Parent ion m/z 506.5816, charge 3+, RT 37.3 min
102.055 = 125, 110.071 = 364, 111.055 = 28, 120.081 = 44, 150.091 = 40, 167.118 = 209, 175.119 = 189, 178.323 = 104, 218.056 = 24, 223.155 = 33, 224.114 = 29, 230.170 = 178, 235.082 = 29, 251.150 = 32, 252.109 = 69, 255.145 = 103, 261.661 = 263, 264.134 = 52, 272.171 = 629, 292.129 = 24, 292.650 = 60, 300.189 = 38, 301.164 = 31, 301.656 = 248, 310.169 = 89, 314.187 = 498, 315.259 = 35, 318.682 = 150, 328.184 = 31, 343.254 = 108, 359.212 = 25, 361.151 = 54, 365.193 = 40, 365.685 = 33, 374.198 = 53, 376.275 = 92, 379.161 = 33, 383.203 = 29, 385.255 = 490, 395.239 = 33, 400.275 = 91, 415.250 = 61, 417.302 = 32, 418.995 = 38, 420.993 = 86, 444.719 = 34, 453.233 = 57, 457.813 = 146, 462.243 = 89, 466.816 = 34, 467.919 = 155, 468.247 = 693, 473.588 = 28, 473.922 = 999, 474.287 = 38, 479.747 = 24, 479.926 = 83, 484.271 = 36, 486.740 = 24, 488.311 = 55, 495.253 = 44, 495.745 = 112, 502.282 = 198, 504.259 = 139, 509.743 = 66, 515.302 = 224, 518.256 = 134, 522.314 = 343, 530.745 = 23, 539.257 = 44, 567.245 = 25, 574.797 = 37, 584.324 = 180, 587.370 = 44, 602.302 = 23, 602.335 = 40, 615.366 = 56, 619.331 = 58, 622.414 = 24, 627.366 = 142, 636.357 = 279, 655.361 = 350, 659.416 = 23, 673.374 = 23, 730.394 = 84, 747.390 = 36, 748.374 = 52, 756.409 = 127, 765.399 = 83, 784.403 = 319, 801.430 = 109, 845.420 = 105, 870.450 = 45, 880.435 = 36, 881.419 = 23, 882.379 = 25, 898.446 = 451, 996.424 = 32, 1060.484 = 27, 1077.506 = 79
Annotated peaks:
102.055 imm. E
110.071 imm. H
175.119 y1
223.155 int. HL-CO
224.114 int. NH-CO
230.170 whole tag
251.150 int. HL
252.109 int. NH
255.145 y2-NH3
261.661 y4²⁺
272.171 y2
310.169 y5-NH3²⁺
315.259 a1
318.682 y5²⁺
343.254 b1
365.193 int. NHL
374.198 y6-H2O²⁺
383.203 y6²⁺
385.255 y3
400.275 b2
453.233 y8-H3PO4²⁺
462.243 int. NHLP
473.922 precursor-H3PO4³⁺
515.302 b3
518.256 b8-H3PO4²⁺
522.314 y4
539.257 y10-H3PO4²⁺
567.245 b8²⁺
574.797 b9-H3PO4²⁺
584.324 b4-H3PO4
619.331 y5-NH3
636.357 y5
655.361 b5-H3PO4
747.390 y6-H2O
748.374 y6-NH3
765.399 y6
784.403 b6-H3PO4
882.379 b6
898.446 b7-H3PO4
996.424 b7
1077.506 y10-H3PO4
Likeliest peptide: [TMT6plex]-LGDS[Phospho]AENHLPR
ID confidence: 99%
Chemical formula: C58[13C]4H102N18[15N]O23P; Calculated monoisotopic mass: 1516.7238 Da; Precursor error: -0.6 ppm; Bonds covered: 9 of 10; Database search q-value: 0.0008; From protein: Histidine-rich calcium-binding protein (Hrc, Q9WVE4); Residues: 126-136; Neutral mass: 1516.723 Da; Specificity: one end was not made by the enzyme; Residues the ladder does not order: S4-A5

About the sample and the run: Sample from Mus musculus. The sample: strain: C57BL/6J; material: quadriceps muscle; extract: TiO2 phosphopeptide enrichment (acetyl-lysine flow-through); sex: female; mixed groups: young, aged, aged + Corylin, pooled reference. Cleavage enzyme: trypsin. The instrument in this experiment was Orbitrap Fusion Lumos.